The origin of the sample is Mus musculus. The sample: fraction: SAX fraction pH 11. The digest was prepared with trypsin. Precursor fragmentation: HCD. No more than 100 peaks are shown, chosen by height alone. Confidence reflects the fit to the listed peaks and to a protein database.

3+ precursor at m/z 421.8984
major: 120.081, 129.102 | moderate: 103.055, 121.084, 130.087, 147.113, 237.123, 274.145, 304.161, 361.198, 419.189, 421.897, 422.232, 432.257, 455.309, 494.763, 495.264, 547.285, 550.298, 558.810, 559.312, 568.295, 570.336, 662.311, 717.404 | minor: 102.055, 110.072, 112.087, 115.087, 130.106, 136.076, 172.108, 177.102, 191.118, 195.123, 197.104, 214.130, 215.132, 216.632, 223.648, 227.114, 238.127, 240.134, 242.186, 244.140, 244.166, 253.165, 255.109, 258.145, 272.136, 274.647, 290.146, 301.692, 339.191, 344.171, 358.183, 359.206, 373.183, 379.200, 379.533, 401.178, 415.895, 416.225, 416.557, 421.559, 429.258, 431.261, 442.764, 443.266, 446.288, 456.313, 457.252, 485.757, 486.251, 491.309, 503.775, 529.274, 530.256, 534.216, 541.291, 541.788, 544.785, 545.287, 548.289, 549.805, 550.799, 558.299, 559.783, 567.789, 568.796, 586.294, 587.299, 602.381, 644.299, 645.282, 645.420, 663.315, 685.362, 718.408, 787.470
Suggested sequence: SKPRTFDREK
Estimated confidence: 98%
Alternative assignments: nothing close
Chemical formula: C54H90N18O17
Error: +0.2 ppm
Explained intensity: 49%
Cleavages seen: 4 of 9
Measured neutral mass: 1262.673 Da
Order not fixed by the main ion series: S1-T5, R8-E9
Ion assignments: 147.113 y1 +K, 432.257 y3 +RE, 216.632 y3(2+), 547.285 y4 +D, 274.145 y4(2+), 570.336 b5, 717.404 b6 +F, 359.206 b6(2+), 129.102 y1-H2O, 130.087 y1-NH3, 258.145 y2-H2O, 529.274 y4-H2O, 530.256 y4-NH3, 415.895 precursor-H2O(3+), 416.225 precursor-NH3(3+), 421.897 precursor(3+), 244.140 DR-CO internal, 272.136 DR internal, 401.178 DRE internal, 102.055 imm. E, 112.087 imm. R-NH3, 120.081 imm. F, 121.084 imm. F 13C, 130.106 y1-H2O 13C, 274.647 y4(2+) 13C, 416.557 precursor-NH3(3+) 13C, 422.232 precursor(3+) 13C, 548.289 y4 13C, 718.408 b6 13C